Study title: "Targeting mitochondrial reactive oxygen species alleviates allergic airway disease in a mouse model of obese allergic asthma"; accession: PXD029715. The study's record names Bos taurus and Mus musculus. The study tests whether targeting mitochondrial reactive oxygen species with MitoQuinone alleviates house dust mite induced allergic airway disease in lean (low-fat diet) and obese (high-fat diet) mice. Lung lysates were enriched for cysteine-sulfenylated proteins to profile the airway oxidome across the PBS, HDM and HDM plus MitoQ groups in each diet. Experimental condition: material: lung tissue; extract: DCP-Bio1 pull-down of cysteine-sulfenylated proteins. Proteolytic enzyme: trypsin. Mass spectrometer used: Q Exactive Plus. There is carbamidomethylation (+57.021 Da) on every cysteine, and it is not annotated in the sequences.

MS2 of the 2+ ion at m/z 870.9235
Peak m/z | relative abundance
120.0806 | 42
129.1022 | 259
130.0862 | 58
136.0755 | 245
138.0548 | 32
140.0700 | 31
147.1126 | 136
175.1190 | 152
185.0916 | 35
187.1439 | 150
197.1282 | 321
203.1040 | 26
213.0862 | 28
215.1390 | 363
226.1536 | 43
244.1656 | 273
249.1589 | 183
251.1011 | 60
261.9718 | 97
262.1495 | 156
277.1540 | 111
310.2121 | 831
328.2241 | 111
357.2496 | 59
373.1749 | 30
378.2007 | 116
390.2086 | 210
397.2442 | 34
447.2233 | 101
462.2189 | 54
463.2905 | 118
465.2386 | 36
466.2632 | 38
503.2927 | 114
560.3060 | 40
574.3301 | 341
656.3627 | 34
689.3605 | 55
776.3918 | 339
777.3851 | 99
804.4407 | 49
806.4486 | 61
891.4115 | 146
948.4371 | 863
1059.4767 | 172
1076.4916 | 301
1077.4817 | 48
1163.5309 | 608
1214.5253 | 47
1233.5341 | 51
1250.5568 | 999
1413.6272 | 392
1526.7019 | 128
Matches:
1. ITLYSSQGDSDALQSR (confident, 99%)
PTMs: none
Elemental formula: C72H117N21O29
Calculated mass: 1739.8326 Da
Matched intensity: 80%
Cleavages seen: 14 of 15
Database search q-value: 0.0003
Precursor neutral mass: 1739.832 Da
Stretches of unproven order: I1-T2
Peak identities:
| m/z | ion |
|---|---|
| 1250.56 | y_12 |
| 948.44 | y_9 |
| 310.21 | b_3-H2O |
| 1163.53 | y_11 |
| 1413.63 | y_13 |
| 215.14 | b_2 |
| 574.33 | y_5 |
| 776.39 | y_7 |
| 197.13 | b_2-H2O |
| 1076.49 | y_10 |
| 136.08 | immonium Y |
| 390.21 | y_3 |
| 249.16 | internal-LY-CO |
| 1059.48 | y_10-NH3 |
| 262.15 | y_2 |
| 175.12 | y_1 |
| 187.14 | a_2 |
| 891.41 | y_8 |
| 1526.70 | y_14 |
| 378.20 | internal-TLY |
| 503.29 | y_4 |
| 277.15 | internal-LY |
| 328.22 | b_3 |
| 251.10 | internal-YS |
| 689.36 | y_6 |
| 1233.53 | y_12-NH3 |
| 560.31 | b_5-H2O |